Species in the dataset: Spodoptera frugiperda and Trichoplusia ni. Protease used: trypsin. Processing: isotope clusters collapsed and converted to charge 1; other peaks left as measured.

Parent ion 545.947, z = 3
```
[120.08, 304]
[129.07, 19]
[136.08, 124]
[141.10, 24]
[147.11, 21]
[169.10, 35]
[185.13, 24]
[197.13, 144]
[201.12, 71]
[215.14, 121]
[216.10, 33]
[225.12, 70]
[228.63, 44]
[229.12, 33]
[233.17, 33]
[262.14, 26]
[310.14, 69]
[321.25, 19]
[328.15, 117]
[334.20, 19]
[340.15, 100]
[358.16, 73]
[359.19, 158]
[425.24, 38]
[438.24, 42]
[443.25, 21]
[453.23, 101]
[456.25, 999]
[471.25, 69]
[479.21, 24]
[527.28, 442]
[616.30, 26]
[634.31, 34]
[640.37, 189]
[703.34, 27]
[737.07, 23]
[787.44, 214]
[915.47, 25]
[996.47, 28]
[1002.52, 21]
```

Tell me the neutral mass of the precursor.
Taking the proton mass 1.00728 off the m/z and then multiplying by 3 gives 1634.819 Da.

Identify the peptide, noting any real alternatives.
1. EIDLYSQFLAPPDK (confidence 0.99)

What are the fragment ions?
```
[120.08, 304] immonium F
[129.07, 19] unknown
[136.08, 124] immonium Y
[141.10, 24] int AP-CO
[147.11, 21] y1
[169.10, 35] int AP
[185.13, 24] int LA
[197.13, 144] unknown
[201.12, 71] int ID-CO
[215.14, 121] a2
[216.10, 33] int SQ
[225.12, 70] b2-H2O
[228.63, 44] y4++
[229.12, 33] int ID
[233.17, 33] unknown
[262.14, 26] y2
[310.14, 69] int PPD
[321.25, 19] unknown
[328.15, 117] unknown
[334.20, 19] unknown
[340.15, 100] b3-H2O
[358.16, 73] b3
[359.19, 158] y3
[425.24, 38] unknown
[438.24, 42] y4-H2O
[443.25, 21] unknown
[453.23, 101] b4-H2O
[456.25, 999] y4
[471.25, 69] b4
[479.21, 24] int DLYS
[527.28, 442] y5
[616.30, 26] b5-H2O
[634.31, 34] b5
[640.37, 189] y6
[703.34, 27] b6-H2O
[737.07, 23] unknown
[787.44, 214] y7
[915.47, 25] unknown
[996.47, 28] b8
[1002.52, 21] y9
```